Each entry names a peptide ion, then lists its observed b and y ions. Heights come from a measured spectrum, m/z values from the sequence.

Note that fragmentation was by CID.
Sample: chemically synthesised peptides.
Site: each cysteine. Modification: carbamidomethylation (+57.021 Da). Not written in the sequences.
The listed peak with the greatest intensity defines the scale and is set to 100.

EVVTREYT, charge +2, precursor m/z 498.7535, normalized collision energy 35
669.320: 100 y5 / 768.389: 94 y6 / 439.224: 67 b7(2+) / 283.129: 44 y2 / 568.273: 44 y4 / 877.441: 44 b7 / 229.118: 39 b2 / 384.698: 39 y6(2+) /
714.378: 22 b6 / 328.187: 17 b3 / 412.171: 17 y3 / 429.234: 6 b4 / 585.336: 6 b5

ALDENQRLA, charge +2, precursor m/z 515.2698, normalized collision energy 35
487.299: 100 y4 / 470.746: 69 b8(2+) / 845.411: 66 y7 / 423.209: 33 y7(2+) / 414.204: 29 b7(2+) / 359.240: 24 y3 / 479.751: 24 y8(2+) / 601.342: 24 y5 /
827.401: 24 b7 / 185.128: 14 b2 / 730.384: 14 y6 / 300.155: 11 b3 / 429.198: 11 b4 / 203.139: 7 y2 / 671.299: 6 b6 / 543.241: 5 b5 /
244.153: 2 y4(2+) / 301.174: 2 y5(2+) / 365.696: 1 y6(2+)

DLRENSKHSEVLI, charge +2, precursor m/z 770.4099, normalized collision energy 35
704.863: 100 b12(2+) / 648.321: 58 b11(2+) / 712.896: 45 y12(2+) / 843.432: 22 b7 / 697.388: 17 y6 / 598.786: 8 b10(2+) / 980.491: 7 b8 / 656.354: 5 y11(2+) /
715.337: 4 b6 / 628.305: 3 b5 / 1067.523: 3 b9 / 385.219: 2 b3 / 534.265: 2 b9(2+) / 912.515: 2 y8 / 514.262: 1 b4 / 560.329: 1 y5 /
825.483: 1 y7 / 1196.565: 1 b10

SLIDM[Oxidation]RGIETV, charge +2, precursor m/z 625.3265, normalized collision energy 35
566.787: 100 b10(2+) / 1031.519: 76 b9 / 902.476: 67 b8 / 525.268: 43 y9(2+) / 516.263: 37 b9(2+) / 936.445: 31 y8 / 219.134: 28 y2 / 348.177: 14 y3 /
1049.530: 14 y9 / 201.123: 9 b2 / 821.419: 9 y7 / 429.234: 7 b4 / 314.207: 6 b3 / 732.371: 6 b6 / 674.383: 5 y6 / 789.392: 4 b7 /
451.742: 3 b8(2+) / 518.282: 2 y5 / 576.270: 2 b5 / 1132.567: 2 b10 / 581.810: 1 y10(2+)

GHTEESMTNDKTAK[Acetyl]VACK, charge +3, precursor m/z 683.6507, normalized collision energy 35
927.932: 100 y16(2+) / 877.408: 67 y15(2+) / 666.280: 19 b12(2+) / 819.439: 18 y7 / 641.253: 14 b6 / 748.366: 14 y13(2+) / 812.887: 12 y14(2+) / 474.271: 10 y8(2+) /
718.392: 9 y6 / 277.614: 8 b5(2+) / 647.354: 8 y5 / 639.330: 7 y11(2+) / 378.181: 6 y3 / 477.249: 6 y4 / 947.534: 5 y8 / 951.920: 5 b17(2+) /
195.088: 4 b2 / 307.143: 4 y2 / 554.221: 4 b5 / 1102.411: 4 b10 / 296.135: 3 b3 / 410.223: 3 y7(2+) / 425.178: 3 b4 / 531.784: 3 y9(2+) /
588.806: 3 y10(2+) / 704.850: 3 y12(2+) / 786.852: 3 b14(2+) / 836.386: 3 b15(2+) / 437.174: 2 b8(2+) / 615.756: 2 b11(2+) / 701.799: 2 b13(2+) / 772.293: 2 b7 /
871.904: 2 b16(2+) / 873.341: 2 b8 / 1062.561: 2 y9 / 1230.505: 2 b11 / 324.181: 1 y5(2+) / 987.384: 1 b9

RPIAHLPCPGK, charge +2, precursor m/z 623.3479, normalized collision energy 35
688.425: 100 b6 / 558.270: 74 y5 / 945.509: 65 b8 / 301.187: 47 y3 / 575.341: 26 b5 / 550.295: 23 b10(2+) / 671.354: 20 y6 / 473.258: 17 b8(2+) /
785.478: 11 b7 / 1089.587: 11 y10 / 461.218: 6 y4 / 344.716: 5 b6(2+) / 879.451: 5 y8 / 367.245: 4 b3 / 438.282: 4 b4 / 808.413: 4 y7 /
1099.583: 4 b10 / 254.161: 3 b2 / 545.297: 3 y10(2+) / 992.535: 3 y9 / 204.134: 2 y2 / 496.771: 2 y9(2+) / 521.784: 2 b9(2+) / 393.243: 1 b7(2+)